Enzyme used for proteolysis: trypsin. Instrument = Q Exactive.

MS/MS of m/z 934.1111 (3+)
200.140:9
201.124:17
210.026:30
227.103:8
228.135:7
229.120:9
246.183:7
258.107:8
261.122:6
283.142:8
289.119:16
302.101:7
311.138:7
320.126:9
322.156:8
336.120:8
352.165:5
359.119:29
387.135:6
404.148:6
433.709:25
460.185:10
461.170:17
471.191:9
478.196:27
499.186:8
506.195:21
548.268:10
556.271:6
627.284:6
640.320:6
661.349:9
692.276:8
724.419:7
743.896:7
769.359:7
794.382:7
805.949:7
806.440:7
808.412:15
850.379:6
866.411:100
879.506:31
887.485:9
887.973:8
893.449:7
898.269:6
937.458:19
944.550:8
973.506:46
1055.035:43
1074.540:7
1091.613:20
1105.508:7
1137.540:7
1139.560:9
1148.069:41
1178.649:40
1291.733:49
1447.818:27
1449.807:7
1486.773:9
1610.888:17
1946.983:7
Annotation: 201.124 (int(LS)), 229.120 (int(EV)), 246.183 (y2), 302.101 (b3), 320.126 (int(DGF)), 336.120 (int(YGD)), 359.119 (b4), 478.196 (a5), 499.186 (int(YGDY)), 506.195 (b5), 692.276 (b6), 724.419 (y13^2), 805.949 (y14^2), 887.485 (y15^2), 944.550 (y8), 973.506 (y17^2), 1055.035 (y18^2), 1091.613 (y9), 1139.560 (y19-NH3^2), 1148.069 (y19^2), 1178.649 (y10), 1291.733 (y11), 1447.818 (y13), 1610.888 (y14)
Candidate sequences: {"DADGFWYGDYYGVLSFEVNKDLVK": 0.99}
Formula: C132H182N28O40 | Calculated mass: 2799.3068 Da | Precursor mass error: +1.7 ppm | Share of listed intensity explained: 50% | Bond coverage: 13 of 23 | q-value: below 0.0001 | Measured neutral mass: 2799.311 Da